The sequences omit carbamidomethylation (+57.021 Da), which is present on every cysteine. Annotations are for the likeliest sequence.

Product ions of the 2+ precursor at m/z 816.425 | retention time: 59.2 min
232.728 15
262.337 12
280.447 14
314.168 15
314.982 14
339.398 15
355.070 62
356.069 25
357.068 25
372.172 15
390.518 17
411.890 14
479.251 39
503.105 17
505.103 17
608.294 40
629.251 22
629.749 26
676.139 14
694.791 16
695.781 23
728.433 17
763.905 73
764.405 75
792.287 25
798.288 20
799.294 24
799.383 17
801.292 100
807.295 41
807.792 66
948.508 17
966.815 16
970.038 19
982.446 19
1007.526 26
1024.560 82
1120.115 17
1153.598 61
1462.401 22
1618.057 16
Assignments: 479.251: y4, 608.294: y5, 948.508: y8, 1007.526: b8-NH3, 1024.560: b8, 1153.598: b9
First choice: QQQIWNLIEPYIS
Conf.: highly likely, 90%
Modified residues: none | From protein: Probable GTP-binding protein EngB (engB, P64070) | Position in protein: 184-196 | Protein's organism: Staphylococcus aureus

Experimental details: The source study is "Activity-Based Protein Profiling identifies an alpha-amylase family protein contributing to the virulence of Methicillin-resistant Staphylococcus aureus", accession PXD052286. The sample derives from Staphylococcus aureus. The sample: strain: USA300 JE2; material: cells; medium: tryptic soy agar with 100 mM MgCl2; time: 24 h growth; extract: streptavidin enrichment of probe-labelled proteins. Digestion of the proteins employed trypsin. The instrument in this experiment was LTQ Orbitrap; ions were fragmented by CID.